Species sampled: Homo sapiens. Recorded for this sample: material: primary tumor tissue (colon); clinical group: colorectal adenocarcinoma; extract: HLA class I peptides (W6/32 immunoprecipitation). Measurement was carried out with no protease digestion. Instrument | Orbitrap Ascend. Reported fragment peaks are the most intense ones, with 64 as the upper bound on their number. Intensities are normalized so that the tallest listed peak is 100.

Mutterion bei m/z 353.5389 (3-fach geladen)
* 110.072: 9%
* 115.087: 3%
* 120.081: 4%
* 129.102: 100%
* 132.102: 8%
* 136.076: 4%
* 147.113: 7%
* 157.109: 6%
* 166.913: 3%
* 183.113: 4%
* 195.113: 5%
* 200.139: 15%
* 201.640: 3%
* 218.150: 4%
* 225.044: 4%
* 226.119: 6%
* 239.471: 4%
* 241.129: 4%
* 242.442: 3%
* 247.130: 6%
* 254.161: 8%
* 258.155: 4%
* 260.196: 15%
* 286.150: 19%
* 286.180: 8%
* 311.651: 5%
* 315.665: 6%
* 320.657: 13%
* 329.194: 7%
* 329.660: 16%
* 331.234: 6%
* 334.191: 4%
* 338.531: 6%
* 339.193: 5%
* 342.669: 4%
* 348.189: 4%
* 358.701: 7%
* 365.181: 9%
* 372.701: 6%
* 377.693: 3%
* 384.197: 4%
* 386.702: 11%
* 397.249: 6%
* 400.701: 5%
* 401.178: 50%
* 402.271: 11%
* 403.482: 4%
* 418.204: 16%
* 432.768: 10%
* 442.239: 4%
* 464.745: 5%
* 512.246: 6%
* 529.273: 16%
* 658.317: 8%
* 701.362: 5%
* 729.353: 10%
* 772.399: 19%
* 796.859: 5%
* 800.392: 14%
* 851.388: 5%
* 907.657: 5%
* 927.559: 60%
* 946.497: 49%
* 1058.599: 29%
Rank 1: REDKEAAKL-[Amidated]
How sure: 0.99
Molecular formula: C44H79N15O15; Backbone bonds with an ion: 7 of 8; Protein match: Multiple myeloma tumor-associated protein 2 (MMTAG2, Q9BU76); Location: 135-143; Observed mass: 1057.595 Da; Stretches of unproven order: R1-E2
Matched peaks:
258.155 → a2
286.150 → b2
320.657 → b5-H2O++
329.660 → b5++
365.181 → b6++
400.701 → b7++
401.178 → b3
464.745 → b8++
512.246 → b4-NH3
529.273 → b4
658.317 → b5
701.362 → a6
729.353 → b6
772.399 → a7
800.392 → b7
1058.599 → precursor